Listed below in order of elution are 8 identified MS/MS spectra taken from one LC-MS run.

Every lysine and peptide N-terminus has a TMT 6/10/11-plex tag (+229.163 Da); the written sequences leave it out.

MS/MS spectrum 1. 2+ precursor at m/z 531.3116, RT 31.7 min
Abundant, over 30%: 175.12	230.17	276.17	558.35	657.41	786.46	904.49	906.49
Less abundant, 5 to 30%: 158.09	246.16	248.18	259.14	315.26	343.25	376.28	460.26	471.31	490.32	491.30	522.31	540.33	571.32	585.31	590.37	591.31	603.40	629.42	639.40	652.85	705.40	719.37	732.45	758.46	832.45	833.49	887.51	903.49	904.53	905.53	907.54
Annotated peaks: 175.12 is y1 | 276.17 is y2 | 591.31 is y5 | 719.37 is y6 | 343.25 is b1 | 471.31 is b2 | 558.35 is b3 | 657.41 is b4 | 786.46 is b5 | 887.51 is b6 | 158.09 is y1-NH3 | 259.14 is y2-NH3 | 540.33 is b3-H2O | 639.40 is b4-H2O | 315.26 is a1 | 629.42 is a4 | 758.46 is a5 | 522.31 is precursor-H2O++ | 230.17 is tag ion
Likeliest peptide: IQSVETR
Posterior probability: 0.99
Chemical formula: C42[13C]4H81N12[15N]O15; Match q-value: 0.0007

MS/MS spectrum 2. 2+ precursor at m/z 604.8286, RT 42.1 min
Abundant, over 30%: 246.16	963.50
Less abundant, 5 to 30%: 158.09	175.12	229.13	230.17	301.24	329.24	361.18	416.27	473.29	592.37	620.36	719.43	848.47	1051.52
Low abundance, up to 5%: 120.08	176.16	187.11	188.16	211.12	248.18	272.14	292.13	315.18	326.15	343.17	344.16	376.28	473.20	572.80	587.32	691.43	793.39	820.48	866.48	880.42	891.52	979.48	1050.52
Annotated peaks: 175.12 is y1 | 246.16 is y2 | 361.18 is y3 | 793.39 is y7 | 880.42 is y8 | 329.24 is b1 | 416.27 is b2 | 473.29 is b3 | 620.36 is b4 | 719.43 is b5 | 848.47 is b6 | 963.50 is b7 | 158.09 is y1-NH3 | 229.13 is y2-NH3 | 343.17 is y3-H2O | 344.16 is y3-NH3 | 473.20 is y4-NH3 | 301.24 is a1 | 592.37 is a4 | 691.43 is a5 | 820.48 is a6 | 292.13 is int SGF | 120.08 is Imm-F | 230.17 is tag ion
Likeliest peptide: VSGFVEDAR
Posterior probability: 0.99
Chemical formula: C50[13C]4H86N13[15N]O17; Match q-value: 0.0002; From protein: Succinate-semialdehyde dehydrogenase (Ssadh, Q9VBP6); Taxon: Drosophila melanogaster

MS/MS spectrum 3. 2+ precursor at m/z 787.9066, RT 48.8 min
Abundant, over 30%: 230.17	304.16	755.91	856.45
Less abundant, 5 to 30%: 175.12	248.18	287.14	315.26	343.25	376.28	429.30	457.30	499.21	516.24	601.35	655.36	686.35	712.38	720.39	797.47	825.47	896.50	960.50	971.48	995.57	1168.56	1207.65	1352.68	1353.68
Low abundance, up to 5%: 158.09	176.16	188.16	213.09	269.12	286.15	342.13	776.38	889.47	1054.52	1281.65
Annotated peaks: 175.12 is y1 | 304.16 is y2 | 516.24 is y4 | 686.35 is y6 | 856.45 is y8 | 971.48 is y9 | 343.25 is b1 | 457.30 is b2 | 776.38 is b5 | 889.47 is b6 | 960.50 is b7 | 158.09 is y1-NH3 | 286.15 is y2-H2O | 287.14 is y2-NH3 | 499.21 is y4-NH3 | 1054.52 is y10-CH4SO | 1168.56 is y11-CH4SO | 655.36 is b4-CH4SO | 712.38 is b5-CH4SO | 825.47 is b6-CH4SO | 896.50 is b7-CH4SO | 995.57 is b8-CH4SO | 1207.65 is b10-CH4SO | 315.26 is a1 | 429.30 is a2 | 755.91 is precursor-CH4SO++ | 213.09 is int PD | 342.13 is int PDE | 230.17 is tag ion
Likeliest peptide: INM(ox)DGIAVPDER
Posterior probability: 0.99
Chemical formula: C63[13C]4H112N17[15N]O23S; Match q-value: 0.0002; From protein: 205 kDa microtubule-associated protein (Map205, P23226); Taxon: Drosophila melanogaster

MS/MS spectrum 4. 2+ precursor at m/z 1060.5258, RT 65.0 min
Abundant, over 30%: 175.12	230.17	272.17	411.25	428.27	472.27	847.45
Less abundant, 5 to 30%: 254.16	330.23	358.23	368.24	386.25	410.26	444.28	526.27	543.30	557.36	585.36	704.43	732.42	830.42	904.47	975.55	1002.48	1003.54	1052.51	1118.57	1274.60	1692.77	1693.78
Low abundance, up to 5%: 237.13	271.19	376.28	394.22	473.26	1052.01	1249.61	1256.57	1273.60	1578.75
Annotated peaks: 175.12 is y1 | 428.27 is y3 | 543.30 is y4 | 1002.48 is y8 | 1273.60 is y11 | 358.23 is b1 | 472.27 is b2 | 585.36 is b3 | 732.42 is b4 | 847.45 is b5 | 904.47 is b6 | 1003.54 is b7 | 1118.57 is b8 | 1249.61 is b9 | 1692.77 is b13 | 410.26 is y3-H2O | 411.25 is y3-NH3 | 526.27 is y4-NH3 | 1256.57 is y11-NH3 | 830.42 is b5-NH3 | 330.23 is a1 | 444.28 is a2 | 557.36 is a3 | 704.43 is a4 | 975.55 is a7 | 1052.01 is precursor-NH3++ | 254.16 is int PR | 230.17 is tag ion | 1052.51 is precursor-NH3++ M+1 | 1274.60 is y11 M+1 | 1693.78 is b13 M+1
Likeliest peptide: QNLFDGVDMVNDDPRR
Posterior probability: 0.99
Chemical formula: C86[13C]4H143N26[15N]O30S; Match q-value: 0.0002

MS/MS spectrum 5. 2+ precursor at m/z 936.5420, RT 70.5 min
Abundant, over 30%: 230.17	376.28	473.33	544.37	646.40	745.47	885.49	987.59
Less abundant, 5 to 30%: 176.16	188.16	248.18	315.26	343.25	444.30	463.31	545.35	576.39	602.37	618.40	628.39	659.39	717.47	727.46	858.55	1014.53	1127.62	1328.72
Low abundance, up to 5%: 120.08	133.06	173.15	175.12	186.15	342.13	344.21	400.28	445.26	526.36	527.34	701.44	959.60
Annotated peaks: 376.28 is y1 | 473.33 is y2 | 544.37 is y3 | 659.39 is y4 | 885.49 is y6 | 1014.53 is y7 | 1127.62 is y8 | 343.25 is b1 | 444.30 is b2 | 545.35 is b3 | 646.40 is b4 | 745.47 is b5 | 858.55 is b6 | 987.59 is b7 | 1328.72 is b10 | 526.36 is y3-H2O | 527.34 is b3-H2O | 628.39 is b4-H2O | 727.46 is b5-H2O | 315.26 is a1 | 618.40 is a4 | 717.47 is a5 | 959.60 is a7 | 342.13 is int PED | 230.17 is tag ion
Likeliest peptide: ITTTVLEPEDAPK
Posterior probability: 0.99
Chemical formula: C78[13C]8H144N16[15N]2O27; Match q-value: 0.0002; From protein: Titin (sls, Q9I7U4); Taxon: Drosophila melanogaster

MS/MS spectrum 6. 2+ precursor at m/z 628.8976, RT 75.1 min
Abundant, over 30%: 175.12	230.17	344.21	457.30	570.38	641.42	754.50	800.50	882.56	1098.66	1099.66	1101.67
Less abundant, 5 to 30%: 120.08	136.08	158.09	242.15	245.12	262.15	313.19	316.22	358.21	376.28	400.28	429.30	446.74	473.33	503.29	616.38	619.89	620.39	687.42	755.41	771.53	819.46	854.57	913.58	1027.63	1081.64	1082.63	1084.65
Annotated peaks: 175.12 is y1 | 262.15 is y2 | 503.29 is y4 | 616.38 is y5 | 687.42 is y6 | 800.50 is y7 | 913.58 is y8 | 344.21 is b1 | 457.30 is b2 | 570.38 is b3 | 641.42 is b4 | 754.50 is b5 | 882.56 is b6 | 158.09 is y1-NH3 | 245.12 is y2-NH3 | 358.21 is y3-NH3 | 316.22 is a1 | 429.30 is a2 | 854.57 is a6 | 619.89 is precursor-H2O++ | 620.39 is precursor-NH3++ | 242.15 is int LQ | 313.19 is int ALQ | 230.17 is tag ion
Likeliest peptide: NLLALQISR
Posterior probability: 0.99
Chemical formula: C53[13C]4H102N15[15N]O15; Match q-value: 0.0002; From protein: Carboxypeptidase D (svr, P42787); Taxon: Drosophila melanogaster

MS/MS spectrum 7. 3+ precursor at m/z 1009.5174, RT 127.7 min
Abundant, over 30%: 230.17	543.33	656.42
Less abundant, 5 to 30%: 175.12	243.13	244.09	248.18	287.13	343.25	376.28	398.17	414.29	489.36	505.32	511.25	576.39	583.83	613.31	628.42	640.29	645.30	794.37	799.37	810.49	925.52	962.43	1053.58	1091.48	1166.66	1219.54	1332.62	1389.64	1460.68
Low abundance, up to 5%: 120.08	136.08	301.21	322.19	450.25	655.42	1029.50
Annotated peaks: 175.12 is y1 | 322.19 is y2 | 450.25 is y3 | 613.31 is y4 | 799.37 is y6 | 962.43 is y7 | 1091.48 is y8 | 1219.54 is y9 | 1332.62 is y10 | 1389.64 is y11 | 1460.68 is y12 | 301.21 is b1 | 414.29 is b2 | 543.33 is b3 | 656.42 is b4 | 810.49 is b6 | 925.52 is b7 | 1053.58 is b8 | 1166.66 is b9 | 628.42 is a4 | 243.13 is int LE | 244.09 is int DQ | 398.17 is int PGDQ | 511.25 is int PGDQL | 640.29 is int PGDQLE | 120.08 is Imm-F | 136.08 is Imm-Y | 230.17 is tag ion
Likeliest peptide: ALEIPGDQLEATVAGLQEYGEYQFR
Posterior probability: 0.99
Chemical formula: C133[13C]4H209N32[15N]O44; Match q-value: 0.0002; From protein: Bent, isoform F (bt, D1YSG0); Taxon: Drosophila melanogaster

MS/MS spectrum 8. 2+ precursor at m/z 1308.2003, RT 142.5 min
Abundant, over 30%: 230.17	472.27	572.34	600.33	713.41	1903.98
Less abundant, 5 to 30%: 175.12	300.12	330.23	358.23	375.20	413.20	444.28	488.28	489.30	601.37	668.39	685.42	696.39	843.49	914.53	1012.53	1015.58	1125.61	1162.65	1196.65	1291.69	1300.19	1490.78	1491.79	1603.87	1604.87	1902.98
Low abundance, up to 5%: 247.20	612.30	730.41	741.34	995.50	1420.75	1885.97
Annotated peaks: 175.12 is y1 | 375.20 is y3 | 488.28 is y4 | 601.37 is y5 | 730.41 is y6 | 843.49 is y7 | 914.53 is y8 | 1015.58 is y9 | 1162.65 is y10 | 1291.69 is y11 | 1490.78 is y13 | 1603.87 is y14 | 1902.98 is y17 | 358.23 is b1 | 472.27 is b2 | 600.33 is b3 | 713.41 is b4 | 1012.53 is b7 | 1125.61 is b8 | 1196.65 is b9 | 1885.97 is b15 | 696.39 is b4-NH3 | 995.50 is b7-NH3 | 330.23 is a1 | 444.28 is a2 | 572.34 is a3 | 685.42 is a4 | 300.12 is int PSD | 413.20 is int LPSD | 612.30 is int PSDIAQ | 230.17 is tag ion | 1491.79 is y13 M+1 | 1604.87 is y14 M+1 | 1903.98 is y17 M+1
Likeliest peptide: QNQLPSDIAQEFTALELLAER
Posterior probability: 0.99
Chemical formula: C112[13C]4H188N29[15N]O38; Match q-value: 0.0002; From protein: Muscle-specific protein 300 kDa (Msp300, M9MRD1); Taxon: Drosophila melanogaster

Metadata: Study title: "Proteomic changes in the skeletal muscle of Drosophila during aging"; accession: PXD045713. Sample organism: Drosophila melanogaster. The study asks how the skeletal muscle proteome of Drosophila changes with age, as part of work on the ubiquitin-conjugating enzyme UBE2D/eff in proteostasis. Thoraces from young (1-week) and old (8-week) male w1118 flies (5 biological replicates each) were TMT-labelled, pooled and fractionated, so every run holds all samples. Conditions of this sample: run type: fraction series; strain: w1118; material: thorax (skeletal muscle), male; mixed conditions: age 1 week and 8 weeks; fraction: 15. Digestion was done with trypsin. Spectra were recorded on Orbitrap Fusion using HCD fragmentation.